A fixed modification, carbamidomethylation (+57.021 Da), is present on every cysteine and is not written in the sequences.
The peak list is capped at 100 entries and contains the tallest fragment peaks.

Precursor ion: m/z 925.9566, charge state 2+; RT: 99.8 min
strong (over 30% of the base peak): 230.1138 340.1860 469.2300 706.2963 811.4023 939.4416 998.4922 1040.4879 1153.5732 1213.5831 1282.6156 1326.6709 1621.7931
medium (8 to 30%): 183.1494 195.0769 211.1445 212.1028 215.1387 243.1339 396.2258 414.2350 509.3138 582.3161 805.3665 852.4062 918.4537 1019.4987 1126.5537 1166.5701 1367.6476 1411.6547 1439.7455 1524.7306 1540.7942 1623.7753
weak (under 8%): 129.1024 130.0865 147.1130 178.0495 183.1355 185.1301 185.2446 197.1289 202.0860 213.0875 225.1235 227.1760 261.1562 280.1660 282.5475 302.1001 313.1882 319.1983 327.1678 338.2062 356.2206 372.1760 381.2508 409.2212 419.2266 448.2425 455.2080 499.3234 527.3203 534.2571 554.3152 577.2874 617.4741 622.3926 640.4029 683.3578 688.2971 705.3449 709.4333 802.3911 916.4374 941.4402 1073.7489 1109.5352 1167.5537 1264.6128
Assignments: 147.1130 y1, 319.1983 y3, 448.2425 y4, 577.2874 y5, 705.3449 y6, 852.4062 y7, 939.4416 y8, 1040.4879 y9, 1153.5732 y10, 1282.6156 y11, 1411.6547 y12, 1524.7306 y13, 1621.7931 y14, 811.4023 y14^2, 230.1138 b2, 327.1678 b3, 129.1024 y1-H2O, 130.0865 y1-NH3, 1264.6128 y11-H2O, 802.3911 y14-H2O^2, 212.1028 b2-H2O, 213.0875 b2-NH3, 340.1860 PLE internal, 372.1760 LEE internal, 469.2300 PLEE internal, 582.3161 PLEEL internal, 683.3578 PLEELT internal
Sequence: TQPLEELTSFQEETAK (confidence 0.99)
Modifications: none
Chemical formula: C80H127N19O31
Error: +2.2 ppm
Share of listed intensity explained: 41%
Bonds covered: 13 of 15
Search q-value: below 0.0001
Source protein: Proliferation marker protein Ki-67 (Mki67, E9PVX6)
Position in protein: 2628-2643
Protein's organism: Mus musculus
Precursor neutral mass: 1849.899 Da
Order not shown by the fragments: T1-Q2, T14-A15

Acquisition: Taxonomy: Mus musculus. The sample: strain: MC38; tumor type: colorectal cancer; extract: membrane-enriched fraction. The enzyme used for digestion was trypsin. Instrument: Q Exactive, HCD.